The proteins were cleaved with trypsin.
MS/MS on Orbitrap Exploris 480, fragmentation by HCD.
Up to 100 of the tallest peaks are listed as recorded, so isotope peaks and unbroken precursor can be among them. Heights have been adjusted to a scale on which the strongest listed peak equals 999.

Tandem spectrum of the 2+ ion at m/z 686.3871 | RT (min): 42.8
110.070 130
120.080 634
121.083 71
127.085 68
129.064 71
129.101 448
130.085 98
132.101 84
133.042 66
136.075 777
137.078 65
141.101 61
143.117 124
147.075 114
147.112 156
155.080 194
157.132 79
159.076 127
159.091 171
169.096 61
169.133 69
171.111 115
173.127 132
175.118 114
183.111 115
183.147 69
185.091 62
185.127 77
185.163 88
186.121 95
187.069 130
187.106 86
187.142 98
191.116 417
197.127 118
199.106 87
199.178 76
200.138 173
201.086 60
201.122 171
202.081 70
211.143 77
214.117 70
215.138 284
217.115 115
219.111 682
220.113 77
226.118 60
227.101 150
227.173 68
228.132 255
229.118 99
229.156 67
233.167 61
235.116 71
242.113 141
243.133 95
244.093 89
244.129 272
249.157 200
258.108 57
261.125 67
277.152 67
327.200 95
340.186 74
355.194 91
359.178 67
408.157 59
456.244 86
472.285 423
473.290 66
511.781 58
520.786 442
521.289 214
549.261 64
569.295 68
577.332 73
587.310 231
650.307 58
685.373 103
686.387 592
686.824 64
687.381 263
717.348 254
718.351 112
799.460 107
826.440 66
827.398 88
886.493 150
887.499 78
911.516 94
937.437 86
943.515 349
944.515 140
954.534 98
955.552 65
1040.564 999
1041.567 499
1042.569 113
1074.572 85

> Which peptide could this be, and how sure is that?
AFLPGSLVDTRPV
ID confidence: 99%

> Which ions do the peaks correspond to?
215.138  y2 +PV
472.285  y4 +TR
587.310  y5 +D
799.460  y7 +LV
886.493  y8 +S
943.515  y9 +G
1040.564  y10 +P
520.786  y10++
577.332  y11++ +L
219.111  b2 +AF
197.127  y2-H2O
569.295  y5-H2O
511.781  y10-H2O++
191.116  a2
242.113  int PGS
355.194  int LPGS
120.080  immonium F
121.083  immonium F M+1
220.113  b2 M+1
473.290  y4 M+1
521.289  y10++ M+1
887.499  y8 M+1
944.515  y9 M+1
1041.567  y10 M+1
1042.569  y10 M+2

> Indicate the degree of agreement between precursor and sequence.
Since the calculated m/z is 686.3852, the error works out to +2.8 ppm.

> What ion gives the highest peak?
At m/z 1040.564: y10, corresponding to the last 10 residues (PGSLVDTRPV), charge 1+.